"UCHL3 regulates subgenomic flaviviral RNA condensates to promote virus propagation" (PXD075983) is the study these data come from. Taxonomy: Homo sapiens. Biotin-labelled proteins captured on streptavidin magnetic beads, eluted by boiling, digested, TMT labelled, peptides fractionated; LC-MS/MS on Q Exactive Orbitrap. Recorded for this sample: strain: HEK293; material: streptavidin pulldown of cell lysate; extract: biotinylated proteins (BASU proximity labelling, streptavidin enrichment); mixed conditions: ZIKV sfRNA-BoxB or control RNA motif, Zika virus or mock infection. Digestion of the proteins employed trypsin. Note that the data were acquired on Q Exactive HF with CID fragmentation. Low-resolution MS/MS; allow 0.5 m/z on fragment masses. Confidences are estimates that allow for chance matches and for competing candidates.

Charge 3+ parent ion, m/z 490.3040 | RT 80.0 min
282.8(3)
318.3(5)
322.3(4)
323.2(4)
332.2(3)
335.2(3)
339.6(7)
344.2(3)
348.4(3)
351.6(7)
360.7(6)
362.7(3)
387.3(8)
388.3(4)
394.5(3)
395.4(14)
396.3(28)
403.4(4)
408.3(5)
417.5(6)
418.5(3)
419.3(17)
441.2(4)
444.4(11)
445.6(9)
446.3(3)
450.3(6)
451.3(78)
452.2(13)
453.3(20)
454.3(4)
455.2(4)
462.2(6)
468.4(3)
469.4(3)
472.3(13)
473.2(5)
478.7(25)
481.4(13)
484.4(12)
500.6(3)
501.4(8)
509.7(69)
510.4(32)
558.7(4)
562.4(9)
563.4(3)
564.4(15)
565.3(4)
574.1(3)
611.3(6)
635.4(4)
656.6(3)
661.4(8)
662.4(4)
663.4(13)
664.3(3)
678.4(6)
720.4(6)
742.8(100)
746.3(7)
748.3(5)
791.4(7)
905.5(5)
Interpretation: [TMTpro]-STGQINLK[TMTpro]
Conf.: 0.50
Other possibilities: [TMTpro]-LASSQINK[TMTpro], 0.10
More than one peptide fits the precursor and some of the fragments.
Matched peaks (first sequence): 451.3 y1, 564.4 y2, 905.5 b6, 453.3 b6^2, 509.7 b7^2, 444.4 b6-H2O^2, 396.3 y4^2 or b5^2, 484.4 prec-H2O^3, 452.2 y1 13C, 565.3 y2 13C